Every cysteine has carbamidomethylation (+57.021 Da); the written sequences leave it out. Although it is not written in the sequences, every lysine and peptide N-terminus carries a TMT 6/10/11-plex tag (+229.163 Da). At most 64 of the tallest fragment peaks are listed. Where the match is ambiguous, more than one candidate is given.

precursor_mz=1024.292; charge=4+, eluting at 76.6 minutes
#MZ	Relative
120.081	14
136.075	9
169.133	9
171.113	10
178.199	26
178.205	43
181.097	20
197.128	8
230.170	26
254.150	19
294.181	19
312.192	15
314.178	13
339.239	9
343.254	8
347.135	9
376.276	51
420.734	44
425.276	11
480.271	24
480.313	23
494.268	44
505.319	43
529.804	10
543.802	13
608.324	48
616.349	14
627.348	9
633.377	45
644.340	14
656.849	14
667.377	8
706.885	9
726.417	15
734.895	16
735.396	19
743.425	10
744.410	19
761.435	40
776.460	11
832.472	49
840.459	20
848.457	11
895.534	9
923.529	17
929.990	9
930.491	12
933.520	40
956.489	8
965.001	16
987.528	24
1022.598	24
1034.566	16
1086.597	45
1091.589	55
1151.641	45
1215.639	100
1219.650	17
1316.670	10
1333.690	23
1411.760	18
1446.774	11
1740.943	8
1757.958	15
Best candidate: LHM[+15.9949]VNFVEPVGLNYSMFIPTLLNQGTTAQQEK 99%
Modifications: oxidation on M3; Formula: C179[13C]8H295N43[15N]2O53S2; Calculated monoisotopic mass: 4093.1422 Da; Intensity explained: 88%; Bonds covered: 25 of 31; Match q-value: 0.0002
Peaks accounted for: 120.081: imm F, 136.075: imm Y, 169.133: int(PV-CO), 171.113: int(GL), 197.128: int(PV), 230.170: cleaved tag, 254.150: int(PVG), 294.181: int(IPT-H2O), 312.192: int(IPT), 314.178: b3(2+), 343.254: b1, 376.276: y1, 420.734: b5(2+), 425.276: int(IPTL), 480.313: b2, 494.268: b6(2+), 505.319: y2, 543.802: b7(2+), 608.324: b8(2+), 616.349: y3-NH3, 627.348: b3, 633.377: y3, 644.340: int(PVGLNY), 656.849: b9(2+), 667.377: int(PTLLNQ), 726.417: b4, 734.895: b11(2+), 735.396: b11(2+) isotope, 743.425: y4-H2O, 744.410: y4-NH3, 761.435: y4, 776.460: b5-CH4SO, 832.472: y5, 840.459: b5, 848.457: b13(2+), 923.529: b6-CH4SO, 929.990: b14(2+), 930.491: b14(2+) isotope, 933.520: y6, 965.001: b15-NH3(2+), 987.528: b6, 1022.598: b7-CH4SO, 1034.566: y7, 1086.597: b7, 1091.589: y8, 1151.641: b8-CH4SO, 1215.639: b8, 1219.650: y9, 1316.670: y10-NH3, 1333.690: y10, 1411.760: b10, 1446.774: y11, 1740.943: y14-NH3, 1757.958: y14

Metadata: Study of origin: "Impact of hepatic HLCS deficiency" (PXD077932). The sample was sourced from Mus musculus. Sample conditions: run type: fraction series; material: liver; genotype: Hlcs floxed; time: 24 h fasted; tmt mix: eGFP-injected control and iCre-injected Hlcs liver knockout; fraction: 12. Proteins were proteolysed with trypsin. Fragmentation was carried out by HCD, with Orbitrap Fusion Lumos as the instrument.